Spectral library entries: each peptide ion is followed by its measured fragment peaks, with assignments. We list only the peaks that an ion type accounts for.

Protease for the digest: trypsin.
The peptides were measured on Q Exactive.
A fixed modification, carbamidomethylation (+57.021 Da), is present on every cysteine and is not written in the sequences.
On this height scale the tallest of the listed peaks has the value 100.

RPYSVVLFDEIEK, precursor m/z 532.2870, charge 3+
102.055 / 9 imm. E, 120.081 / 100 imm. F, 129.102 / 39 y1-H2O, 130.086 / 28 y1-NH3, 136.075 / 67 imm. Y
147.112 / 64 y1, 215.138 / 10 internal-EI-CO, 243.133 / 13 internal-EI, 245.076 / 28 internal-DE, 258.144 / 27 y2-H2O
263.102 / 25 internal-FD, 276.154 / 29 y2, 376.186 / 10 internal-LFD, 389.237 / 14 y3, 392.144 / 41 internal-FDE
476.259 / 8 a4, 486.247 / 26 b4-H2O, 504.254 / 51 b4, 518.278 / 11 y4, 575.330 / 92 a5
603.323 / 95 b5, 633.306 / 28 y5, 674.396 / 63 a6, 702.393 / 63 b6, 780.377 / 51 y6
893.454 / 25 y7
Match confidence: very strong, 99%